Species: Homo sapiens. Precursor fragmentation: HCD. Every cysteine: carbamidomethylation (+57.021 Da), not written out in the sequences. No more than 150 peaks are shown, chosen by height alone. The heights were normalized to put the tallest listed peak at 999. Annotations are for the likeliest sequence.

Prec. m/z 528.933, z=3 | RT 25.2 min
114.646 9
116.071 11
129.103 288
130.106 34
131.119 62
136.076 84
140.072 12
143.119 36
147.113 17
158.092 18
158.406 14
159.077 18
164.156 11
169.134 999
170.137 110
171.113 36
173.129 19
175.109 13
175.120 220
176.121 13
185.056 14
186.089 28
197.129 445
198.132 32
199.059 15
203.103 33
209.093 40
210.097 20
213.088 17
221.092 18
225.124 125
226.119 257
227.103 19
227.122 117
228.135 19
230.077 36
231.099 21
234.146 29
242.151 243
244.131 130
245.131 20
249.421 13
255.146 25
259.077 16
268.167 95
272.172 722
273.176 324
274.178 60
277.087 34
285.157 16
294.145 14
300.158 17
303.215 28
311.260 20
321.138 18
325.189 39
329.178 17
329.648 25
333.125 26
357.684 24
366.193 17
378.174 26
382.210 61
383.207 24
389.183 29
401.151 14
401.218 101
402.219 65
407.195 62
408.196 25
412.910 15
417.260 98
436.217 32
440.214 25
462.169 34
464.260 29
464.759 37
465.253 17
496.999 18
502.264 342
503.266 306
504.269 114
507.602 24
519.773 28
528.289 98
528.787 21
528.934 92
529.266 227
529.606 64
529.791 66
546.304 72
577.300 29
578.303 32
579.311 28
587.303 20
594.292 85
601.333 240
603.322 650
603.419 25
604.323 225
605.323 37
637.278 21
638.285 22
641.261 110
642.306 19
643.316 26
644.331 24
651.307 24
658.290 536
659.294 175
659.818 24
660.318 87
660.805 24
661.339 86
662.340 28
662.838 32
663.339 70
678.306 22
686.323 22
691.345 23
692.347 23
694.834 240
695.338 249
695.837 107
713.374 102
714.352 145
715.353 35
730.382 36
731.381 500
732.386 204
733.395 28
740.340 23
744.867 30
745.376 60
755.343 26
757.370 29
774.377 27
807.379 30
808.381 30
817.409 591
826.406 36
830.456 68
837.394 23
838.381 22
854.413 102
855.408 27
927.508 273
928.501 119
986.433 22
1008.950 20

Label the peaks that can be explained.
m/z 169.134: a2
m/z 603.322: y5
m/z 658.290: b6
m/z 731.381: y6
m/z 197.129: b2
m/z 927.508: y8
m/z 695.338: y12++ 13C
m/z 694.834: y12++
m/z 604.323: y5 13C
m/z 175.120: y1
m/z 732.386: y6 13C
m/z 659.294: b6 13C
m/z 714.352: y6-NH3
m/z 170.137: a2 13C
m/z 641.261: b6-NH3
m/z 695.837: y12++ 13C2
m/z 854.413: b8
m/z 713.374: y6-H2O
m/z 417.260: y3
m/z 528.289: y4-H2O
m/z 268.167: b3
m/z 528.934: precursor+++
m/z 594.292: b6-CH4SO
m/z 546.304: y4
m/z 830.456: y7
m/z 382.210: b4
m/z 209.093: internal EP-H2O
m/z 325.189: internal PVQ
m/z 605.323: y5 13C2
m/z 143.119: internal VA-CO
m/z 171.113: internal VA
m/z 715.353: y6-NH3 13C
m/z 462.169: internal ANM[+15.9949]E
m/z 277.087: internal M[+15.9949]E
m/z 662.838: y12-CH4SO++
m/z 198.132: b2 13C
m/z 464.260: y8++
m/z 186.089: internal AN
m/z 733.395: y6 13C2
m/z 519.773: y9-H2O++
m/z 303.215: y2
m/z 333.125: internal ANM[+15.9949]
m/z 755.343: b7
m/z 507.602: precursor-CH4SO+++
m/z 357.684: y6-NH3++
m/z 837.394: b8-NH3
m/z 691.345: b7-CH4SO
m/z 686.323: y12-NH3++
m/z 227.103: internal EP
m/z 228.135: internal VQ
m/z 158.092: y1-NH3
m/z 366.193: y6++
m/z 285.157: internal VAN
m/z 259.077: internal M[+15.9949]E-H2O
m/z 176.121: y1 13C

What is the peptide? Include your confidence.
{"PVANM[+15.9949]EPVQGENKR": "high"}

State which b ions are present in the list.
b2, b3, b4, b6, b7 and b8.

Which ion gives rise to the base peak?
The peak at m/z 169.134 is the ion a2, which here means the first 2 residues (PV), charge 1+, minus CO.

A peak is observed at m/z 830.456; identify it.
m/z 830.456 is labelled y7, which refers to the last 7 residues (VQGENKR), charge 1+.